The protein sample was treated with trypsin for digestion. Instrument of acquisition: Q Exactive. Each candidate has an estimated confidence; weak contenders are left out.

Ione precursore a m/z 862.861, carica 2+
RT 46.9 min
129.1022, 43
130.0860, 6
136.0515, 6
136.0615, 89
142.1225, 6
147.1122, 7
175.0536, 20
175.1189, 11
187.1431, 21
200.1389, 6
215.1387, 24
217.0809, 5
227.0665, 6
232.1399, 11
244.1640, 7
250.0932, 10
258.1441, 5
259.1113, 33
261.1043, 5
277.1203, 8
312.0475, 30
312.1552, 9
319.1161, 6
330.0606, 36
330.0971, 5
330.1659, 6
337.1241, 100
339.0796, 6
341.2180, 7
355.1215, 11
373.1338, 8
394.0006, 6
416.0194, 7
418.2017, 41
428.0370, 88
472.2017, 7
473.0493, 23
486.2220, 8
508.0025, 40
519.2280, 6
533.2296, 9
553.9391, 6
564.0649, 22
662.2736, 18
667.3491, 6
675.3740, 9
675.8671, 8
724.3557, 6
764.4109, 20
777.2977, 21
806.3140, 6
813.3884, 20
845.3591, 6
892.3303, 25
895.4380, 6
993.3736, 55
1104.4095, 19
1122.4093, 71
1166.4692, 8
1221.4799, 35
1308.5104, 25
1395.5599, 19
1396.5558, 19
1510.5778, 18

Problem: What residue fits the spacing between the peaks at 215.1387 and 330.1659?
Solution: Observed 115.0272, residue mass 115.0269, matched to aspartate (D).

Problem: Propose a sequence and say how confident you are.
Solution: ITDSSVQ(+0.98)TDDEDGEGR
Confidence in the match: 99%

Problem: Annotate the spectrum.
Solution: 175.1189 (y1+) | 187.1431 (a2+) | 215.1387 (b2+) | 232.1399 (y2+) | 312.1552 (b3-H2O+) | 330.1659 (b3+) | 418.2017 (y4+) | 486.2220 (b5-H2O+) | 533.2296 (y5+) | 662.2736 (y6+) | 777.2977 (y7+) | 806.3140 (y15++) | 892.3303 (y8+) | 993.3736 (y9+) | 1104.4095 (y10-H2O+) | 1122.4093 (y10+) | 1221.4799 (y11+) | 1308.5104 (y12+) | 1395.5599 (y13+) | 1396.5558 (y13+ isotope) | 1510.5778 (y14+)

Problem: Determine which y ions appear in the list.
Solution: y1, y2, y4, y5, y6, y7, y8, y9, y10, y11, y12, y13, y14 and y15.

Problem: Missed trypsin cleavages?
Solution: It has none.

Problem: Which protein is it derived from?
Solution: Zinc finger piccolo-type domain-containing protein (EGK_11633, G7MIM0, Macaca mulatta), residues 2596 to 2611; it is shared, with other genes numbering 1.

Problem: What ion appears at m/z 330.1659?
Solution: m/z 330.1659 is identified as b3+, representing the first 3 residues (ITD), charge 1+.